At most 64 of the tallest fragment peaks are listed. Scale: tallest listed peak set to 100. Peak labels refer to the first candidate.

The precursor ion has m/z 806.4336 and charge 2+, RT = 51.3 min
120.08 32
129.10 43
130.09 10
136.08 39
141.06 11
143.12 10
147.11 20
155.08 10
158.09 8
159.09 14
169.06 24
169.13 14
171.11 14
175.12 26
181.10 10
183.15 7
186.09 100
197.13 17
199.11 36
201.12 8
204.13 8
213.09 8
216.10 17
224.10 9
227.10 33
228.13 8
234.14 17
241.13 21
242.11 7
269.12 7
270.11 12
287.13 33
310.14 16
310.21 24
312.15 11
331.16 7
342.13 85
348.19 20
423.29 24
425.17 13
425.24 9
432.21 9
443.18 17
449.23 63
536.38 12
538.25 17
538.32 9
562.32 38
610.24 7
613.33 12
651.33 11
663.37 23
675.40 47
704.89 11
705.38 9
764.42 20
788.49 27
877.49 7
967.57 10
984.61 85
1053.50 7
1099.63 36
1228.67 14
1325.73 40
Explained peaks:
ion	m/z
y1 +K	147.11
y2 +S	234.14
y3 +N	348.19
y4 +T	449.23
y5 +I	562.32
y6 +L	675.40
y7 +I	788.49
y9 +PV	984.61
y10 +D	1099.63
y11 +E	1228.67
y12 +P	1325.73
y12++	663.37
b2 +AN	186.09
b3 +T	287.13
y1-H2O	129.10
y1-NH3	130.09
y3-NH3	331.16
y4-NH3	432.21
y13-H2O++	704.89
y13-NH3++	705.38
b2-NH3	169.06
b3-H2O	269.12
b3-NH3	270.11
b6-H2O	610.24
a2	158.09
internal PV-CO	169.13
internal TP-CO	171.11
internal TP-H2O	181.10
internal PV	197.13
internal TP	199.11
internal DP	213.09
internal NT	216.10
internal PE	227.10
internal PVI	310.21
internal DPV	312.15
internal PED	342.13
internal PVIL	423.29
internal DPVI	425.24
internal TPED	443.18
internal PVILI	536.38
internal PEDPV	538.25
internal PEDPVI	651.33
Call: ANTPEDPVILITNSK [0.99]
Chemical formula: C70H118N18O25 | Matched intensity: 78% | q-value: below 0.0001 | Protein: Galactokinase (PTTT1_LOCUS21749, A0A8J9T2S8) | Protein positions: 212-226

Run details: The origin of the sample is Phaeodactylum tricornutum. Sample conditions: material: cells. Enzyme: trypsin. Analysis was carried out on Q Exactive Plus.